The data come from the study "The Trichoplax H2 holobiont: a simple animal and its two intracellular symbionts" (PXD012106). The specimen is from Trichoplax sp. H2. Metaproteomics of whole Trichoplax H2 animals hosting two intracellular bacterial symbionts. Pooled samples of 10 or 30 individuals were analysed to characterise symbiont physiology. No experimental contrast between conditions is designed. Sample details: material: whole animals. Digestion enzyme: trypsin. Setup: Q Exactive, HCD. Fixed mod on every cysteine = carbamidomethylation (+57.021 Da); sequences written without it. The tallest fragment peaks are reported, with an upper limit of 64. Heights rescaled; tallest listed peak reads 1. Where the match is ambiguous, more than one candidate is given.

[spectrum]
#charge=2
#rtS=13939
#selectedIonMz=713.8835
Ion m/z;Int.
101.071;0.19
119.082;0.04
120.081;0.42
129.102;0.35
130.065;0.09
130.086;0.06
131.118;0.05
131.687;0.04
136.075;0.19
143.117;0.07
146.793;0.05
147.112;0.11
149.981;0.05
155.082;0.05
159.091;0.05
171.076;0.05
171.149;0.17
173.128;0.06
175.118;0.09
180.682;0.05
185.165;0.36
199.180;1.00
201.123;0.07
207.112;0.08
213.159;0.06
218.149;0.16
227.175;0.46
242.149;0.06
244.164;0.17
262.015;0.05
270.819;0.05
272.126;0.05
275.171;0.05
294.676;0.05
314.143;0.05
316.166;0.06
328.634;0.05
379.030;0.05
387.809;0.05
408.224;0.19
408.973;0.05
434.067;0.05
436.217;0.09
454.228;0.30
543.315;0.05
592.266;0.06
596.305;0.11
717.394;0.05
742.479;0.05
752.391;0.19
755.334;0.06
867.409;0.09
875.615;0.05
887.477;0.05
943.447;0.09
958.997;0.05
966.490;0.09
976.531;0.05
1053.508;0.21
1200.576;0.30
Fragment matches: 120.081 (imm F); 129.102 (y1-H2O); 130.086 (y1-NH3); 136.075 (imm Y); 147.112 (y1); 199.180 (a2); 201.123 (y2-NH3); 218.149 (y2); 227.175 (b2); 596.305 (y5); 752.391 (y7); 867.409 (y8); 966.490 (y9); 1053.508 (y10); 1200.576 (y11)
Best candidate: IIFSVDGVTYNAK, firm, 99%
Modifications: none
Molecular formula: C66H103N15O20
Error: +1.4 ppm
Cleavages seen: 8 of 12
Precursor neutral mass: 1425.752 Da